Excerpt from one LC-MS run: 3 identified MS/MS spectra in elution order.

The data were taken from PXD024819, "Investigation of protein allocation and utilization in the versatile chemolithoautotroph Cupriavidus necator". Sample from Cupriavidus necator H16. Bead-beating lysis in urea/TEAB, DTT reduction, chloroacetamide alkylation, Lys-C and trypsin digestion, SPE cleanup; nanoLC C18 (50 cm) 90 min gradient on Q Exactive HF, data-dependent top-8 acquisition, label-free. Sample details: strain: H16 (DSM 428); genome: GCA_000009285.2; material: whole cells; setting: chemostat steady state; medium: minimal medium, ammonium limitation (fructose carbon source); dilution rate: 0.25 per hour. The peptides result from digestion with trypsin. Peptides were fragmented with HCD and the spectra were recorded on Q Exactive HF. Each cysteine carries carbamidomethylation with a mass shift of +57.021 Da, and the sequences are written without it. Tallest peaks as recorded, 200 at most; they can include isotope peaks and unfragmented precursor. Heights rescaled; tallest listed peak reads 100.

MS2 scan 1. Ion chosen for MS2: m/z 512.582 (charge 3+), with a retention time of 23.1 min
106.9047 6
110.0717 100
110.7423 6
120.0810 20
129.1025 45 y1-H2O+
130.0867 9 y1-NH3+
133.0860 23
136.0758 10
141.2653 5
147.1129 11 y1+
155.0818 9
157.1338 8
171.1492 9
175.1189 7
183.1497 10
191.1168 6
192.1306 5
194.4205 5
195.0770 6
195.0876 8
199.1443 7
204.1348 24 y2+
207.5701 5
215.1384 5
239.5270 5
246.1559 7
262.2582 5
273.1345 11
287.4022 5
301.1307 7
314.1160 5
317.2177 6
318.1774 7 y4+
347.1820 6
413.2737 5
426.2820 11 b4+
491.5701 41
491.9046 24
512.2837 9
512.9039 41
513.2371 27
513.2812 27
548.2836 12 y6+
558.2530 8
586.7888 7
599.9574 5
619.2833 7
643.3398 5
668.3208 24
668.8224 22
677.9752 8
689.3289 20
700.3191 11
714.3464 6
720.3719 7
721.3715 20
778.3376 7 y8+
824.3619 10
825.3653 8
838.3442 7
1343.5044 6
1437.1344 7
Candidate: RGIVQGM(ox)DDMVGGGK [0.90]
Bonds covered: 6 of 14
Order taken from the database: R1-V4, Q5-M7, M10-V11

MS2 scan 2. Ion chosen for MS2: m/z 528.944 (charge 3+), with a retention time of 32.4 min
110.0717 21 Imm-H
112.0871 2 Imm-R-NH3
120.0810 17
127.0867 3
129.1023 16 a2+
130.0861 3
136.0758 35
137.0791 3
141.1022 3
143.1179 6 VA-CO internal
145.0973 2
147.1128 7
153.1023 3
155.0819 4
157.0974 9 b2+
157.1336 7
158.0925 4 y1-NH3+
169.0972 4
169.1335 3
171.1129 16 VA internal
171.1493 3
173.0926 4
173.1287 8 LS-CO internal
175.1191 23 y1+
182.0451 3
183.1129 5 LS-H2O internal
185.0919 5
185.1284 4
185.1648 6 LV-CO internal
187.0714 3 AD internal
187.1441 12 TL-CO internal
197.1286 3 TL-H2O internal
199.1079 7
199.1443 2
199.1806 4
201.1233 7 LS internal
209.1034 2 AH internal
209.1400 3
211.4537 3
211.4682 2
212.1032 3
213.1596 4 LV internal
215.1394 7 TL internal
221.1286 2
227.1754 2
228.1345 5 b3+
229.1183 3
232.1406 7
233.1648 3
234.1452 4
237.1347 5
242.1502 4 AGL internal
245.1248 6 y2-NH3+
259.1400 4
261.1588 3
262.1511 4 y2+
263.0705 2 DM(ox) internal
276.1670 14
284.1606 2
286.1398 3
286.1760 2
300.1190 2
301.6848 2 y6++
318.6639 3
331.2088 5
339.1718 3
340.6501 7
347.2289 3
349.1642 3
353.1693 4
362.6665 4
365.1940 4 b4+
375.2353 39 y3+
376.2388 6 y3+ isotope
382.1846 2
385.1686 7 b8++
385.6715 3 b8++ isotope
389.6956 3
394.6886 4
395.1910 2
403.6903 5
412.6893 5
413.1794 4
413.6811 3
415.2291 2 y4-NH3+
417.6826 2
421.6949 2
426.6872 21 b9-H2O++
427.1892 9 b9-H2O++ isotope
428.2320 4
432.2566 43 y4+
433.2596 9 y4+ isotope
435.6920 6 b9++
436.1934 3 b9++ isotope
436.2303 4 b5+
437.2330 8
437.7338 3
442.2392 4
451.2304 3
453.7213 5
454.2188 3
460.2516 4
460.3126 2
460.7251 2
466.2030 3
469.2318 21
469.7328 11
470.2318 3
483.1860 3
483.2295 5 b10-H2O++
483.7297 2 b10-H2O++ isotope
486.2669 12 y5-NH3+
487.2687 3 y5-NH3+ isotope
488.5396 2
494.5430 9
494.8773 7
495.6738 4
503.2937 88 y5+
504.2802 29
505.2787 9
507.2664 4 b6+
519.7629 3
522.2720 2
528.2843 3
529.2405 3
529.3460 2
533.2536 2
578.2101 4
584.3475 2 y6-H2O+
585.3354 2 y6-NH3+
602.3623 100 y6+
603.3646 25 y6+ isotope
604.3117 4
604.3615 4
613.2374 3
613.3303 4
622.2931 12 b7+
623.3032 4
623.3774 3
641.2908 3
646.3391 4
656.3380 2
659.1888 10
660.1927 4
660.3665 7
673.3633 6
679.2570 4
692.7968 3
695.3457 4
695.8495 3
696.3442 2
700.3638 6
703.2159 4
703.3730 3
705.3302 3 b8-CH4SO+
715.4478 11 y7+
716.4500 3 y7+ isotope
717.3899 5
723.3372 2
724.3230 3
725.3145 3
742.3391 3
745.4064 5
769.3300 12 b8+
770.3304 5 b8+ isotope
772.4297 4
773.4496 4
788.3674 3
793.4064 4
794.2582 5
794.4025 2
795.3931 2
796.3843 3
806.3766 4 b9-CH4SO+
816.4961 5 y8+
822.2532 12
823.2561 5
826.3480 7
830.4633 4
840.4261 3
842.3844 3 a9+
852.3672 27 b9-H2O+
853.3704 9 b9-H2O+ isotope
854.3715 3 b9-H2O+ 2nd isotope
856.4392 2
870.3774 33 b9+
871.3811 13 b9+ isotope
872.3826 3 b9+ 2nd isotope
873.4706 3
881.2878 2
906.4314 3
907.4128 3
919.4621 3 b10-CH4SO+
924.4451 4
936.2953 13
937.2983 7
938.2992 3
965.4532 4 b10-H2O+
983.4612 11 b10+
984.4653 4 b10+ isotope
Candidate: GVAHAADM(ox)TLVAGLSR [0.99]
Bonds covered: 14 of 15
Order taken from the database: G1-V2

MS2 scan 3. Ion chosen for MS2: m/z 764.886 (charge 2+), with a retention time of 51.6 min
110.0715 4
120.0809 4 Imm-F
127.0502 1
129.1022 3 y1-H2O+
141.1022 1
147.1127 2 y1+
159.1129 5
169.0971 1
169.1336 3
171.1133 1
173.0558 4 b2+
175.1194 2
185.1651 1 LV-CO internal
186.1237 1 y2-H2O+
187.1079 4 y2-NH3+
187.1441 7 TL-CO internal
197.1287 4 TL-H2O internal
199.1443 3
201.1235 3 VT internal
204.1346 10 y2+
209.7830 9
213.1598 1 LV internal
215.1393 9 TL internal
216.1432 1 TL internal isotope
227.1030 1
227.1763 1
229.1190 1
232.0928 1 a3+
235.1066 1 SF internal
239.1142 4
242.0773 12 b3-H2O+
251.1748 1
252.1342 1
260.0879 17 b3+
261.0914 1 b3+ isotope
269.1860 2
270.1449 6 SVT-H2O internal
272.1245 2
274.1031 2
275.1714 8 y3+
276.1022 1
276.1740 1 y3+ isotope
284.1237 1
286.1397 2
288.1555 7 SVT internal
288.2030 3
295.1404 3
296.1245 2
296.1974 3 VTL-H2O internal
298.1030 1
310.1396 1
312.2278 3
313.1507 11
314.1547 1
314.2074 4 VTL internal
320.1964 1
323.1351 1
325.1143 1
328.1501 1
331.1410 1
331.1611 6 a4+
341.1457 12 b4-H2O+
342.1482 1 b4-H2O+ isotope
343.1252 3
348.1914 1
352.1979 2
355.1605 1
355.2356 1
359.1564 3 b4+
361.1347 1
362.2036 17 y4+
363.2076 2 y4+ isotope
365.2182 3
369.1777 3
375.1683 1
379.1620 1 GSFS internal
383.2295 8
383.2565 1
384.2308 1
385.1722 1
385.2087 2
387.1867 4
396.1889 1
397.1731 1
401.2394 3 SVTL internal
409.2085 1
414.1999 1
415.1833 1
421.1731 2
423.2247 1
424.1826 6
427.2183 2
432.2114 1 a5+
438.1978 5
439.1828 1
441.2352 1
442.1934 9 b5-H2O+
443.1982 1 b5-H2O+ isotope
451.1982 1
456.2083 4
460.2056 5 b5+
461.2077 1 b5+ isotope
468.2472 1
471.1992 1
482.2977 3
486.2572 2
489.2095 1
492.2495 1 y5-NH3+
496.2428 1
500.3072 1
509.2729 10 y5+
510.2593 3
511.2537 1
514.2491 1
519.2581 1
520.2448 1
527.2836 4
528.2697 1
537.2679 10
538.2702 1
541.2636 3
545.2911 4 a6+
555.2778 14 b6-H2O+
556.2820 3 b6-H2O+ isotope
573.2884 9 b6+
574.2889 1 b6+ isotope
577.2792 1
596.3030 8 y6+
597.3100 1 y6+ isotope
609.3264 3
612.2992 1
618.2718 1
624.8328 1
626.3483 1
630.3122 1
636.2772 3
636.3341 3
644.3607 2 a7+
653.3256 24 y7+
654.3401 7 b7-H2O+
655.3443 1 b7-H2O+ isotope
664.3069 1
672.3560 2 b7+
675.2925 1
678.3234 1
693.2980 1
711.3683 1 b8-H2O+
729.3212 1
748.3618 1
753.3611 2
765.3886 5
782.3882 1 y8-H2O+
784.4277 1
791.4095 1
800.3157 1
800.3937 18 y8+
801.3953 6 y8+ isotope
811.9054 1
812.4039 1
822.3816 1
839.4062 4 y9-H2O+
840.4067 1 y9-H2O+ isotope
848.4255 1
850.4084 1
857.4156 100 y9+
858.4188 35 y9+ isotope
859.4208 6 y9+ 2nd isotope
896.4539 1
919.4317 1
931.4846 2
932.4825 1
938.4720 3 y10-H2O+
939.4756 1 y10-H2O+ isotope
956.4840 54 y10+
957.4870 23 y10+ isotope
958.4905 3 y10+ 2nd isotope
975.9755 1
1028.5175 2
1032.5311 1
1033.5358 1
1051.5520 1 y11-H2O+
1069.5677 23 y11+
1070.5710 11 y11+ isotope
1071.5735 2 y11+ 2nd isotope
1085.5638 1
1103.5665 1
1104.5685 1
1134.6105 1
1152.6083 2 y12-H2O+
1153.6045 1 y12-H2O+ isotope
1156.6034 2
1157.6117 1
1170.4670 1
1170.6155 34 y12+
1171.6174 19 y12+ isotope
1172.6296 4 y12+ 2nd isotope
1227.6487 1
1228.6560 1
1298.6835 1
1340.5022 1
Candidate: GDSVTLVGFGSFSAGK [0.99]
Bonds covered: 14 of 15
Order taken from the database: G1-D2